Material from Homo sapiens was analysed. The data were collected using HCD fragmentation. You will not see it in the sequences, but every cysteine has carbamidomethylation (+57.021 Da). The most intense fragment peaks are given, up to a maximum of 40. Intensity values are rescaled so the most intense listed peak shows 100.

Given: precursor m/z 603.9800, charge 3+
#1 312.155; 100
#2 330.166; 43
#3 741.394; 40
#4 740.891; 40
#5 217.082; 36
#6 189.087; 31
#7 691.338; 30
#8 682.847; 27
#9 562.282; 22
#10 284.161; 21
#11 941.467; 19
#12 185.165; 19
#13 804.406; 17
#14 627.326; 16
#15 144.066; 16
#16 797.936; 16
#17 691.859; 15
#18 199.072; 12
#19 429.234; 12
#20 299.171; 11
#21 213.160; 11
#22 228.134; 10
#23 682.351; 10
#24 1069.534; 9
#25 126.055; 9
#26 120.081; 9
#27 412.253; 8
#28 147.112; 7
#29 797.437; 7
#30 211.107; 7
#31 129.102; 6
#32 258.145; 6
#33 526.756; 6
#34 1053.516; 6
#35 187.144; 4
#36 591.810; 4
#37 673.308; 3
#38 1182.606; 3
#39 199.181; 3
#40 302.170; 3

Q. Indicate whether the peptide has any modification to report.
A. Modifications to report: none.

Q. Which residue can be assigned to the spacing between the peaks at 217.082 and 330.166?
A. Spacing 113.084 -> leucine or isoleucine (L/I), residue mass 113.084.

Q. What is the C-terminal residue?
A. Lysine, symbol K.

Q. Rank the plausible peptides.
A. DTIVQAIQHIEGTQEK, probability 0.99

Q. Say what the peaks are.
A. 129.102 [y1-H2O], 147.112 [y1], 185.165 [int(IV-CO)], 189.087 [a2], 199.072 [b2-H2O], 213.160 [int(IV)], 217.082 [b2], 228.134 [int(VQ)], 258.145 [y2-H2O], 299.171 [int(VQA)], 302.170 [a3], 312.155 [b3-H2O], 330.166 [b3], 412.253 [int(IVQA)], 429.234 [b4], 526.756 [y9-NH3++], 562.282 [y5], 591.810 [y10++], 627.326 [y11++], 673.308 [y6-H2O], 682.351 [y12-H2O++], 682.847 [y12-NH3++], 740.891 [y13++], 741.394 [y13++ isotope], 797.437 [y14++], 804.406 [y7], 941.467 [y8], 1069.534 [y9], 1182.606 [y10]

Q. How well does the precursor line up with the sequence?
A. The deviation from the calculated m/z of 603.9829 is -4.8 ppm.

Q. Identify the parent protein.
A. Transcription factor AP-4 (TFAP4, Q01664), residues 270 to 285.